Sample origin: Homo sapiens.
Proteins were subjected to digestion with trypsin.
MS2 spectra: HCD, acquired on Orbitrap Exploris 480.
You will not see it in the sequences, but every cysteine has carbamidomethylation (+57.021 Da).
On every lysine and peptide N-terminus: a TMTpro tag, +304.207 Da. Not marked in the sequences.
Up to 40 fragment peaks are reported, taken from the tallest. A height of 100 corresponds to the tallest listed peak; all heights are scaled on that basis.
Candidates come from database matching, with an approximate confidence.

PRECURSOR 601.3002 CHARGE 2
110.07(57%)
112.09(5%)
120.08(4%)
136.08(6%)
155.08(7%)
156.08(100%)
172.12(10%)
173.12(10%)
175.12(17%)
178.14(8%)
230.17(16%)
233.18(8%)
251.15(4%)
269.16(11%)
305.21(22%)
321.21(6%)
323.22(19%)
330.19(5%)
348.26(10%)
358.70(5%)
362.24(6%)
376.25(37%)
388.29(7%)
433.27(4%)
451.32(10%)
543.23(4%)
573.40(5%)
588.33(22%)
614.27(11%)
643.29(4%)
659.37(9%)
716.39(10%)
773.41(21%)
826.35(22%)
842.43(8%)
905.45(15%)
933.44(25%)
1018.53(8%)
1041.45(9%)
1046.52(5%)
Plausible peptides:
1. APDAGGCLH (high)
Molecular formula: C44[13C]7H81N13[15N]2O16S; Precursor error: -2.0 ppm; Bonds covered: 7 of 8; Specificity: one end was not made by the enzyme; Residues the ladder does not order: P2-D3
Annotated peaks: 156.08 (y1) | 110.07 (imm H) | 376.25 (b1) | 933.44 (b7) | 588.33 (b3) | 826.35 (y8) | 305.21 (cleaved tag) | 773.41 (b6) | 905.45 (a7) | 614.27 (y6) | 269.16 (y2) | 716.39 (b5) | 348.26 (a1) | 659.37 (b4) | 1018.53 (a8) | 1046.52 (b8) | 543.23 (y5) | 251.15 (y2-H2O)